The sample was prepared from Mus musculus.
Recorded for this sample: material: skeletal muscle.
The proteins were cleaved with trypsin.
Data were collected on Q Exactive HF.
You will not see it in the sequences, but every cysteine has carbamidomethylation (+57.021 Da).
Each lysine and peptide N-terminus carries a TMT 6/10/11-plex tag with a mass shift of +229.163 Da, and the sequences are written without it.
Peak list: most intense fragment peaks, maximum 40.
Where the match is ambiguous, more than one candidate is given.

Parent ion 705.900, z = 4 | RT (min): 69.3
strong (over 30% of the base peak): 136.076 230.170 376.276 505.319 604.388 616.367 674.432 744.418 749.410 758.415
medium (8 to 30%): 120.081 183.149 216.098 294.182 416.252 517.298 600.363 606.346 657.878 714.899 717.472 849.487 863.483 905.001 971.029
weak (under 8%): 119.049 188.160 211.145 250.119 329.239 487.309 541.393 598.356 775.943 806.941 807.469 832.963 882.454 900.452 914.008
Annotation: y1 376.28, y2 505.32, y3 604.39, y4 717.47, b1 416.25, b2 517.30, b3 616.37, b6++ 600.36, b7++ 657.88, b9++ 714.90, b10++ 758.42, b11++ 806.94, b12++ 863.48, b13++ 914.01, b14++ 971.03, y2-H2O 487.31, y3-NH3++ 294.18, b3-H2O 598.36, b10-H2O++ 749.41, b13-H2O++ 905.00, int PI-CO 183.15, int PI 211.15, int TN 216.10, immonium Y 136.08, tag ion 230.17
Top candidate: WTVPEKDGGSPITNYIVEK [0.99]
PTMs: only the fixed ones; Calculated monoisotopic mass: 2819.5678 Da; Intensity explained: 82%; Cleavages seen: 15 of 18; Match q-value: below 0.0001; Protein: Titin (Ttn, A2ASS6); Precursor neutral mass: 2819.571 Da; Stretches of unproven order: P4-K6